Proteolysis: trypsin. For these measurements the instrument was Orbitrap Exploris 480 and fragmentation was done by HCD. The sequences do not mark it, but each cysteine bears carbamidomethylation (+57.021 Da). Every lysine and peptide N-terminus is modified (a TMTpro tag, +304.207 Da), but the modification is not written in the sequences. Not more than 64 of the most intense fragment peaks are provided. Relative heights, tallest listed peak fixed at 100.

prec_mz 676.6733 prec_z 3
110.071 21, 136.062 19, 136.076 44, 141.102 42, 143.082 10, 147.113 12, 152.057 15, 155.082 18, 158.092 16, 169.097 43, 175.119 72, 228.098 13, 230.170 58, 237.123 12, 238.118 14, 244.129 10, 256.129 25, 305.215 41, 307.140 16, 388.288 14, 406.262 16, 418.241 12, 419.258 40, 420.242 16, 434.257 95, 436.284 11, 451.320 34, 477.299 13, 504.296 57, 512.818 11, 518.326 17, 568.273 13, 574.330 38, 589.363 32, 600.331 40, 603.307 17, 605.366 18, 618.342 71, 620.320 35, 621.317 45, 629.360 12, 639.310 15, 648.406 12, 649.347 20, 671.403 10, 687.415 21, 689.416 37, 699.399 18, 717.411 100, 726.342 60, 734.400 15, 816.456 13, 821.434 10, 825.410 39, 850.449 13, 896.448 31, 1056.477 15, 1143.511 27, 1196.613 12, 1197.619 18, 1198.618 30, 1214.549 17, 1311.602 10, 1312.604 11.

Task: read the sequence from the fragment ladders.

At charge 3+, a precursor m/z of 676.6733 gives a neutral mass of 2026.998 Da.

Take water plus a proton (19.018) as the start and read the y series from the C-terminus:
y1 175.119: +156.101 = R
y? 568.273: +393.154 = an unassigned stretch
y? 639.310: +71.037 = A
y? 726.342: +87.032 = S
y? 825.410: +99.068 = V
y? 896.448: +71.038 = A
y? 1056.477: +160.029 = C(+57.02)
y? 1143.511: +87.034 = S
y? 1214.549: +71.038 = A
y? 1311.602: +97.053 = P
Spacing between the final y ion and MH+: 716.40 = an unassigned stretch

Stepping through the b ions from the N-terminus, beginning from a proton (1.007):
b1 434.257: +433.250 = E with the terminal +304.21
b3 618.342: +184.085 = a gap, perhaps P + S
b4 717.411: +99.069 = V

That gives E[gap 184.085]VPASCAVSA[gap 393.154]R; these steps do not settle the rest.

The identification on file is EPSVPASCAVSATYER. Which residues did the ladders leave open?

Gap 184.085 -> PS (184.085)
Gap 393.154 -> TYE (393.154)
Calculated mass 2026.995 Da; observed 2026.998 Da.

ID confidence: almost certain
Peak assignments:
717.411 → b_4
434.257 → b_1
175.119 → y_1
618.342 → b_3
726.342 → y_6
136.076 → imm Y
169.097 → PA internal
141.102 → PA-CO internal
305.215 → tag ion
600.331 → b_3-H2O
825.410 → y_7
689.416 → a_4
896.448 → y_8
1143.511 → y_10
256.129 → PAS internal
699.399 → b_4-H2O
1214.549 → y_11
406.262 → a_1
158.092 → y_1-NH3
1056.477 → y_9
639.310 → y_5
238.118 → PAS-H2O internal
568.273 → y_4
1312.604 → y_12 iso1
1311.602 → y_12